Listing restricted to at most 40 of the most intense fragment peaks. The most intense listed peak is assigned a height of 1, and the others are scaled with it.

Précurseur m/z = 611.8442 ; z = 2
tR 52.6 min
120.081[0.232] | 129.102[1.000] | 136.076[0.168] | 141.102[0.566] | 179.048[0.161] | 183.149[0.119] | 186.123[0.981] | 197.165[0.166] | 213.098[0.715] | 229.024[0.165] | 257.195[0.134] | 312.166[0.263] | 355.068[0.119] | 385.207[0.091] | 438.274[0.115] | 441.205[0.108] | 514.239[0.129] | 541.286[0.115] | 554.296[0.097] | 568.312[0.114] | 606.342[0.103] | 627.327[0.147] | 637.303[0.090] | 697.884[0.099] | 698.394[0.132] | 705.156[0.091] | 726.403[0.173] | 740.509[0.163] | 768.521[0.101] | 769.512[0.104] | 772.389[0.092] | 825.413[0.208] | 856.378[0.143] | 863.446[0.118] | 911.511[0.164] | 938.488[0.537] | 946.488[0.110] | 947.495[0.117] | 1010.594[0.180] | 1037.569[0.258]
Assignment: (+57.02)-KVLGDVIEVHG, probability 0.80; else K(+57.02)VLGDVIEVHG, probability 0.10
Protein match: Alpha-crystallin B chain (CRYAB, P02511)
Residues: 92-102
Ions assigned for the first candidate: b1 186.123, y2 213.098, a2 257.195, y3 312.166, internal VLGD 385.207, b4-17 438.274, y4 441.205, y5 554.296, y8 825.413, b8 911.511, y9 938.488, b9 1010.594, y10 1037.569

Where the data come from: The sample under study is from Homo sapiens. The sample: material: frontal cortex; clinical group: Alzheimer's disease. Protein digestion was performed with Lys-N. The mass spectrometer used was Orbitrap Eclipse, with HCD as the fragmentation method.